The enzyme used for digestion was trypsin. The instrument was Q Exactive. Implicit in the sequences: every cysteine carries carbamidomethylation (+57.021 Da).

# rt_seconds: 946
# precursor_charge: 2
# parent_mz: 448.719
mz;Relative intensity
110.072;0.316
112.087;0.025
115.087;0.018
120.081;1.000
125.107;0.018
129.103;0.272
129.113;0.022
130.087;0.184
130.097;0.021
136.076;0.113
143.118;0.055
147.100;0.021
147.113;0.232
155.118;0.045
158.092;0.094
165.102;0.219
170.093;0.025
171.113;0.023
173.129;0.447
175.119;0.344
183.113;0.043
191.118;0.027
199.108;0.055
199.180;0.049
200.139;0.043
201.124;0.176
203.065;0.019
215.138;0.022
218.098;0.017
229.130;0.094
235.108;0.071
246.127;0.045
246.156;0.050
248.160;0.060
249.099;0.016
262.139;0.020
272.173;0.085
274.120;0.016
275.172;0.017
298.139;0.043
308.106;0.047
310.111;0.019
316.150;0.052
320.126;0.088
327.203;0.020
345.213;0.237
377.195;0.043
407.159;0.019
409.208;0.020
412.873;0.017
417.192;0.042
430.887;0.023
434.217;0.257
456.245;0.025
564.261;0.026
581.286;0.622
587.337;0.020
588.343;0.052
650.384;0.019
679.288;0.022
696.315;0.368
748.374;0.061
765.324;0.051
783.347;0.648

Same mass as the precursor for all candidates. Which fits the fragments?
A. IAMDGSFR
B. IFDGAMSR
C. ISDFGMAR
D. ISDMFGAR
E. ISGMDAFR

Choice C, ISDFGMAR. Count of matched b and y ions: 2 for A, 2 for B, 9 for C, 7 for D and 4 for E.

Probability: 95%
Fragment annotation: 112.087 [Imm-R-NH3]; 120.081 [Imm-F]; 129.113 [Imm-R]; 158.092 [y(1)-NH3+]; 173.129 [a(2)+]; 175.119 [y(1)+]; 183.113 [b(2)-H2O+]; 201.124 [b(2)+]; 203.065 [internal-SD]; 229.130 [y(2)-NH3+]; 246.156 [y(2)+]; 298.139 [b(3)-H2O+]; 316.150 [b(3)+]; 320.126 [internal-DFG]; 377.195 [y(3)+]; 407.159 [internal-SDFG]; 417.192 [y(4)-NH3+]; 434.217 [y(4)+]; 564.261 [y(5)-NH3+]; 581.286 [y(5)+]; 679.288 [y(6)-NH3+]; 696.315 [y(6)+]; 783.347 [y(7)+]